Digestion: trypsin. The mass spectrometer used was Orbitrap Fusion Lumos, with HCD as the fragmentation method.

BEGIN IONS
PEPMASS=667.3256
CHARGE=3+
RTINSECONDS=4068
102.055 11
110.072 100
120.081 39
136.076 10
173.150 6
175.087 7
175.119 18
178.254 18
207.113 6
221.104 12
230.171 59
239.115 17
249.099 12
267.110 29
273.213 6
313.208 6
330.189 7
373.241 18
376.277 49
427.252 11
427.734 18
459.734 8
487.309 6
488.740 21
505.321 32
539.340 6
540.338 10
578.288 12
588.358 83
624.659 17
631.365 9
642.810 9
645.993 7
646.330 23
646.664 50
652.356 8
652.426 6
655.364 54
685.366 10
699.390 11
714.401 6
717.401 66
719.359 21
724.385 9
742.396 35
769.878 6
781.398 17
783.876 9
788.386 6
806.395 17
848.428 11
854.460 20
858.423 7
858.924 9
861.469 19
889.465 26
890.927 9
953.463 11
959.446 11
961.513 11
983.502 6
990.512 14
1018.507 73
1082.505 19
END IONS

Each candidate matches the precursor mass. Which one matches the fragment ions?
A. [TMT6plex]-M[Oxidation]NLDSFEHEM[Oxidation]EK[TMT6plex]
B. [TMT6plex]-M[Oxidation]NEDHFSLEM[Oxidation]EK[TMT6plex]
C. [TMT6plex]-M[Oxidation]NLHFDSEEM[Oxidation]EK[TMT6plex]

Which one? A, [TMT6plex]-M[Oxidation]NLDSFEHEM[Oxidation]EK[TMT6plex].

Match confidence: 99%
Assigned peaks: y1 = 376.277, y2 = 505.321, y3 = 652.356, y4 = 781.398, y5^2 = 459.734, b4 = 719.359, b5 = 806.395, b6 = 953.463, b7 = 1082.505, y2-18 = 487.309, y3-64 = 588.358, y4-64 = 717.401, y5-64 = 854.460, y5-64^2 = 427.734, y6-64 = 983.502, b2-64 = 427.252, b3-64 = 540.338, b4-64 = 655.364, b5-64 = 742.396, b5-18 = 788.386, b6-64 = 889.465, b7-64 = 1018.507, prec-64^3 = 645.993, E immonium = 102.055, H immonium = 110.072, F immonium = 120.081, intact tag = 230.171